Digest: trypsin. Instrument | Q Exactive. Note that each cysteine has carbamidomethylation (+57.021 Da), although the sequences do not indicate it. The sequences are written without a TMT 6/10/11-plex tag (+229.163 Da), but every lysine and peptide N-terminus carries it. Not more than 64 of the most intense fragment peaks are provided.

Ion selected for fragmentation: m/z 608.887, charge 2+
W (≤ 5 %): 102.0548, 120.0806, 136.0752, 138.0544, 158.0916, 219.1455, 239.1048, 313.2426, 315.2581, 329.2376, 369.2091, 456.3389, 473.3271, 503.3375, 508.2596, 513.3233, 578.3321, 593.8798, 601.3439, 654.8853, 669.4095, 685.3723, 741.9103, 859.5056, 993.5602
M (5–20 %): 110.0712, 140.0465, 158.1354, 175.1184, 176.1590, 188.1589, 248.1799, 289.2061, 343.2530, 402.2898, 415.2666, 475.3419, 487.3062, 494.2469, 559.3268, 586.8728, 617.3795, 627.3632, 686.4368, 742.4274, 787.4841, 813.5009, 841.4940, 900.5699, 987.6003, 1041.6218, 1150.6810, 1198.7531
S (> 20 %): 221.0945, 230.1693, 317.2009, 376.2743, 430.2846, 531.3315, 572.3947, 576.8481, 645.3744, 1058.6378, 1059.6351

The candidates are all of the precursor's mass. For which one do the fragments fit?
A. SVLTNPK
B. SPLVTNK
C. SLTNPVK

It's C: SLTNPVK. Matching the b and y ions to the spectrum gives 5 for A, 4 for B and 12 for C.

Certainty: very high
Fragment matches:
230.1693 → whole tag
572.3947 → y3
376.2743 → y1
645.3744 → b4
317.2009 → b1
430.2846 → b2
531.3315 → b3
686.4368 → y4
787.4841 → y5
900.5699 → y6
402.2898 → a2
841.4940 → b6
617.3795 → a4
289.2061 → a1
742.4274 → b5
627.3632 → b4-H2O
813.5009 → a6
475.3419 → y2
503.3375 → a3
669.4095 → y4-NH3
513.3233 → b3-H2O